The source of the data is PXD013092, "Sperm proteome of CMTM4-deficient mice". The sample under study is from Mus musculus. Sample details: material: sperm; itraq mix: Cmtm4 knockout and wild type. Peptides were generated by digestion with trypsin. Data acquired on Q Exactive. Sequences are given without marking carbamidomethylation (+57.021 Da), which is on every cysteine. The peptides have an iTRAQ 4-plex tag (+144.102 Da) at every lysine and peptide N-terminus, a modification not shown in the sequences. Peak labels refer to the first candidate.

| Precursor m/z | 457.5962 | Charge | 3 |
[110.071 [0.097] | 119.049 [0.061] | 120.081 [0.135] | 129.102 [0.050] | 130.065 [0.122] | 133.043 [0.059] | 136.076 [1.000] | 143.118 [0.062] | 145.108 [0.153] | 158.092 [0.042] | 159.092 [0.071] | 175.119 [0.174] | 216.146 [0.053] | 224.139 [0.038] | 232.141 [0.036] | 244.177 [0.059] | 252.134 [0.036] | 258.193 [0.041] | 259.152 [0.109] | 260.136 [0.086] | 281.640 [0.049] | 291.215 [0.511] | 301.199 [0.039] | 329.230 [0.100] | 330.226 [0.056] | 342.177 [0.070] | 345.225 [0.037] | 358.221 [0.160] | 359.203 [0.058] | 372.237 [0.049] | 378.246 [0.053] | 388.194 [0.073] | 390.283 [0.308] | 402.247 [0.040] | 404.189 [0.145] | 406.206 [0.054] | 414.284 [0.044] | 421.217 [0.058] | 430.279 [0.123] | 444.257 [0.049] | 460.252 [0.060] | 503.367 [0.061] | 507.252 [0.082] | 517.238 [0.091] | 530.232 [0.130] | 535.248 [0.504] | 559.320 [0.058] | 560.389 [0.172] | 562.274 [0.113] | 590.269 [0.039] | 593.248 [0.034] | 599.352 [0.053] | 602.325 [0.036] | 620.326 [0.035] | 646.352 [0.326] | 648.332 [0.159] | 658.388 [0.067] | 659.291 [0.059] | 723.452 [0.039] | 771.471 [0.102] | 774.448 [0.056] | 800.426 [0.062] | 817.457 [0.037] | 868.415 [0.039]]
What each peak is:
ion	m/z
immonium Y	136.076
cleaved tag	145.108
b1	232.141
y1	291.215
b3-H2O	388.194
y2	390.283
b3	406.206
y3	503.367
a4	507.252
b4-H2O	517.238
b4	535.248
y4	560.389
b5	648.332
y5	723.452
b7	868.415
Proposed peptide: SSSEIYGLVK - 99%
Mods: only the fixed ones; Chemical formula: C56[13C]6H103N13[15N]2O19; Share of listed intensity explained: 47%; Bonds covered: 8 of 9; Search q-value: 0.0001; From protein: glycerol kinase (Gykl1, Q8C635); Residues: 235-244; Residues the ladder does not order: none